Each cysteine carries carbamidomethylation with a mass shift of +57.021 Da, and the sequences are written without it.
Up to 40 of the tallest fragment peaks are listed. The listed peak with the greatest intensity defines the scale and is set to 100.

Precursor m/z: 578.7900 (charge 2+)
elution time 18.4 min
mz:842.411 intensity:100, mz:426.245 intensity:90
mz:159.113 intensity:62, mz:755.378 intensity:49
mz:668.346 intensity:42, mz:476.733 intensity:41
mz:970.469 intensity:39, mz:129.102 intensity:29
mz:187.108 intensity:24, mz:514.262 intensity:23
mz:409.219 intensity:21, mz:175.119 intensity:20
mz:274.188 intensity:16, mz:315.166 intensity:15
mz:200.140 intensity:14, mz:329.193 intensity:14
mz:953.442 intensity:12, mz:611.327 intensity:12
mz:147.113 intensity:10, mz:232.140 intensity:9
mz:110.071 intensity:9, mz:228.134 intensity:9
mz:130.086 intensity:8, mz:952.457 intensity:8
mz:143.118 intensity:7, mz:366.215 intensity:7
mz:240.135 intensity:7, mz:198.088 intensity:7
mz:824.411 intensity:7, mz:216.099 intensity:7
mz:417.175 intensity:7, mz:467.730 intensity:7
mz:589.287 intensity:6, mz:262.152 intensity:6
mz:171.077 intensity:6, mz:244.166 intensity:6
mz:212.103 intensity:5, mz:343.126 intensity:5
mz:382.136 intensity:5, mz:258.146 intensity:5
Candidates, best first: {"SVQSSGGQPPGR": 0.99}
Formula: C46H77N17O18
Calculated mass: 1155.5632 Da
Precursor error: +1.9 ppm
Matched intensity: 76%
Cleavages seen: 9 of 11
Species: Homo sapiens
Observed mass: 1155.565 Da
Peak assignments:
175.119  y1
232.140  y2
329.193  y3
426.245  y4
611.327  y6
668.346  y7
755.378  y8
842.411  y9
970.469  y10
187.108  b2
315.166  b3
409.219  y4-NH3
952.457  y10-H2O
953.442  y10-NH3
476.733  y10-H2O++
159.113  a2
198.088  int(QS-H2O)
200.140  int(VQ-CO)
216.099  int(QS)
228.134  int(VQ)

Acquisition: Species of origin: Homo sapiens. Recorded for this sample: clinical group: histologically normal; time: adult; material: CD8+ T cells; extract: SDS-PAGE gel protein fractionation; method: gel fractionation, LTQ Orbitrap Elite; fraction: 20. Fragmentation was done with HCD.